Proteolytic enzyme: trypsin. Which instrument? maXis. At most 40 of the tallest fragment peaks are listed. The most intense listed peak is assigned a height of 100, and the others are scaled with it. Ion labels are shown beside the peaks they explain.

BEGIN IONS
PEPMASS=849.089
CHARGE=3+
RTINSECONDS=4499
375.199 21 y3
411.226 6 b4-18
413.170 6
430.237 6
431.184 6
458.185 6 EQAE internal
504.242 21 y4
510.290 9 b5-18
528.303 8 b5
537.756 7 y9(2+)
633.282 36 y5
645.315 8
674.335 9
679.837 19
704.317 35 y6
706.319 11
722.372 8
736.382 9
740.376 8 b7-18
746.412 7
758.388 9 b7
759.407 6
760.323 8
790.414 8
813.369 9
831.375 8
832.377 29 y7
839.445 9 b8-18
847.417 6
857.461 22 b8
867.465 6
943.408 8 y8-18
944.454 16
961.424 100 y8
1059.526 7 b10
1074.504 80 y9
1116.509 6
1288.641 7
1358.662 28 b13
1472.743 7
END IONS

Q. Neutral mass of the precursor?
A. 2544.245 Da, calculated as (m/z − 1.00728) × 3.

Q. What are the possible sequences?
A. VLESVTEVSDIDAIIEQAEEAER [0.99]

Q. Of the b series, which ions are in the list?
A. b5, b7, b8, b10 and b13.

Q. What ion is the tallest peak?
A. Ion y8 is the peak at m/z 961.424: the last 8 residues (EQAEEAER), charge 1+.

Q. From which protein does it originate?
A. GTPase LSG1-1 (LSG1-1, Q9SHS8), residues 38 to 60 (shared; other genes: 9).

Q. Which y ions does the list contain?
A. y3, y4, y5, y6, y7, y8 and y9.